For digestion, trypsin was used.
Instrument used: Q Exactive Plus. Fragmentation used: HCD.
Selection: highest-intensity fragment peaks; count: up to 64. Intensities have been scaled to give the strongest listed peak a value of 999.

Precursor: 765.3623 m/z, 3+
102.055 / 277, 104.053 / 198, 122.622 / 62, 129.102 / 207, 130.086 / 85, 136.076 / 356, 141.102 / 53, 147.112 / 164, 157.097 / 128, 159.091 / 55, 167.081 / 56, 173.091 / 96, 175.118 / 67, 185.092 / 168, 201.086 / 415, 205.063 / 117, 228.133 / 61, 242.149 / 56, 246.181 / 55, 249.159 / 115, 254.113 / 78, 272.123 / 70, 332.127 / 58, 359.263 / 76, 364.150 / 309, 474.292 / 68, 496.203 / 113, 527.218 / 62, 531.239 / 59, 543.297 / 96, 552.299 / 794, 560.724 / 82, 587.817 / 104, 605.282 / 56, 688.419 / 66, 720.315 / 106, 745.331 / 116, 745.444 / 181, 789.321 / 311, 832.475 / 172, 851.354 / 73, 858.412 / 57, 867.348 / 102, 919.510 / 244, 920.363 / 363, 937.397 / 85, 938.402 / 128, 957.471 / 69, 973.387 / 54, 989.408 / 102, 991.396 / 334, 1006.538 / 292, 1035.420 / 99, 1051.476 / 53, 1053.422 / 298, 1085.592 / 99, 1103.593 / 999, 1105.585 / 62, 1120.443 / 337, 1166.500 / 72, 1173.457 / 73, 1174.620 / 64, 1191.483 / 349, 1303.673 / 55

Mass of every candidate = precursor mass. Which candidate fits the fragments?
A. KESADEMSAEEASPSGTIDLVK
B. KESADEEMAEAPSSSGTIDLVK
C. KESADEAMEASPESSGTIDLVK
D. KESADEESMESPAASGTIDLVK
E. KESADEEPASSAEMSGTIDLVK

Candidate B. Counting the matched b and y ions gives 9 for A, 23 for B, 13 for C, 10 for D and 10 for E.

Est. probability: 99%
Fragment assignments:
1103.593 y11
552.299 y11++
201.086 int(AE)
920.363 b8
1191.483 b11
1120.443 b10
991.396 b9
789.321 b7
1006.538 y10
102.055 immonium E
919.510 y9
129.102 y1-H2O
104.053 immonium M
745.444 y7
832.475 y8
185.092 int(PS)
147.112 y1
157.097 int(PS-CO)
496.203 b9++
587.817 y12++
173.091 b3++
543.297 y11-H2O++
130.086 y1-NH3
560.724 b10++
254.113 int(AEA-H2O)
359.263 y3
1173.457 b11-H2O
272.123 int(AEA)
474.292 y4
688.419 y6
1174.620 y12
531.239 b5
332.127 int(EMA)
167.081 int(PS-H2O)
1303.673 y13
246.181 y2
973.387 b9-H2O